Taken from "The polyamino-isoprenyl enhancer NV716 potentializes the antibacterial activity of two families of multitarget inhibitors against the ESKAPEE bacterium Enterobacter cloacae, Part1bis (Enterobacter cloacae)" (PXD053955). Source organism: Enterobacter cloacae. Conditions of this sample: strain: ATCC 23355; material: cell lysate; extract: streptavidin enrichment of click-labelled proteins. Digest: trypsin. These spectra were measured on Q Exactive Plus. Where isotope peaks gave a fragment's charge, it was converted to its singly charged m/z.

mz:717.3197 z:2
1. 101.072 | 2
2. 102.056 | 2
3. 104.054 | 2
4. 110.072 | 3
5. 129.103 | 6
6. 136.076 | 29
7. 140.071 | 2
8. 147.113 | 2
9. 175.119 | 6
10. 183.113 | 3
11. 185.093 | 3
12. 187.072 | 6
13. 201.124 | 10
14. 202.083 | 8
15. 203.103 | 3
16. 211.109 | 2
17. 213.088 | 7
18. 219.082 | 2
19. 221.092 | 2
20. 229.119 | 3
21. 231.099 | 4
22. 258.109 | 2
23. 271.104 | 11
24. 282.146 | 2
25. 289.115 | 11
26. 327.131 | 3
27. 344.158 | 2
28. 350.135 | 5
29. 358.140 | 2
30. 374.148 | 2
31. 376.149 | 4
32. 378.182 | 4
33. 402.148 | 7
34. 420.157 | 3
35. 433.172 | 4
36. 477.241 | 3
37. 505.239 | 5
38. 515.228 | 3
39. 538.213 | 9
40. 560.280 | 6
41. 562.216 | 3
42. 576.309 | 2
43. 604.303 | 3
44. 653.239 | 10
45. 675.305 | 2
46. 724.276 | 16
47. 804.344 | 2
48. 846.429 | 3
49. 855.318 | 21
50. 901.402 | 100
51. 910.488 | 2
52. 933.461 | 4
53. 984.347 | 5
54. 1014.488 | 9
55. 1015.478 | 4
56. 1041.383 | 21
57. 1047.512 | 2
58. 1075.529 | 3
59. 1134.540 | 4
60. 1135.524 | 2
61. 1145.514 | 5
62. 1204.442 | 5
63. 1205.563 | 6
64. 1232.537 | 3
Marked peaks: 175.12 (y1 +R) | 560.28 (y4 +EQQ) | 675.31 (y5 +D) | 804.34 (y6 +E) | 901.40 (y7 +P) | 1014.49 (y8 +L) | 202.08 (b2 +SN) | 289.12 (b3 +S) | 420.16 (b4 +M) | 271.10 (b3-H2O) | 402.15 (b4-H2O) | 515.23 (b5-H2O) | 219.08 (internal SM) | 258.11 (internal EQ) | 101.07 (immonium Q) | 102.06 (immonium E) | 104.05 (immonium M)
Interpretation: SNSMLPEDEQQR
Confidence: 0.99
PTMs: none; Formula: C56H92N18O24S; Calculated mass: 1432.6253 Da; Precursor mass error: -0.3 ppm; Share of listed intensity explained: 41%; Bond coverage: 8 of 11; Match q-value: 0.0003; Residues whose order the peaks leave open: S1-N2, E9-Q11